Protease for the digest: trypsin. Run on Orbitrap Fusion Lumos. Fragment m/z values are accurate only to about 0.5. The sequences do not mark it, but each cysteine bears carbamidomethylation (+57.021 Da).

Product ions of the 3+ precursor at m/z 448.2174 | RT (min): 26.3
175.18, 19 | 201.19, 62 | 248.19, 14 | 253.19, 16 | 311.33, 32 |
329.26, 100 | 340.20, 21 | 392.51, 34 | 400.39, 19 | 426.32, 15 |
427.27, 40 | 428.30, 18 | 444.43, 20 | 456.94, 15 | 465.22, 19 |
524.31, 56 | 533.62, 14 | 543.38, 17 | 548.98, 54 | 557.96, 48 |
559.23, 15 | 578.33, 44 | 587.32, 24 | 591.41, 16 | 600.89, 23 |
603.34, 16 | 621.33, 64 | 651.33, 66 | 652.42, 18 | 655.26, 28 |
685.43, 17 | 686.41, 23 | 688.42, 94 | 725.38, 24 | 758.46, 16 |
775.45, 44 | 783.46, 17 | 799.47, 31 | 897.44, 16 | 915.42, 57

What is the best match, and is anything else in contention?
DLSDHSPYVPGR
Conf.: near certain
Alternatives: none

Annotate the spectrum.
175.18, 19 y(1) | 201.19, 62 a(2) | 248.19, 14 none | 253.19, 16 none | 311.33, 32 none |
329.26, 100 y(3) | 340.20, 21 none | 392.51, 34 none | 400.39, 19 none | 426.32, 15 none |
427.27, 40 none | 428.30, 18 y(4) | 444.43, 20 none | 456.94, 15 y(8)++ | 465.22, 19 none |
524.31, 56 none | 533.62, 14 none | 543.38, 17 none | 548.98, 54 none | 557.96, 48 y(10)++ |
559.23, 15 none | 578.33, 44 none | 587.32, 24 none | 591.41, 16 y(5) | 600.89, 23 none |
603.34, 16 none | 621.33, 64 none | 651.33, 66 none | 652.42, 18 none | 655.26, 28 b(6) |
685.43, 17 none | 686.41, 23 none | 688.42, 94 y(6) | 725.38, 24 none | 758.46, 16 y(7)-NH3 |
775.45, 44 y(7) | 783.46, 17 none | 799.47, 31 none | 897.44, 16 b(8)-H2O | 915.42, 57 b(8)

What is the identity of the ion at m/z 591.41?
It is y(5) at m/z 591.41: the last 5 residues (YVPGR), charge 1+.

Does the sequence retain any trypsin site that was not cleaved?
Missed sites: 0.

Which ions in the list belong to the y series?
y1, y3, y4, y5, y6, y7, y8 and y10.

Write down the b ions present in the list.
b6 and b8.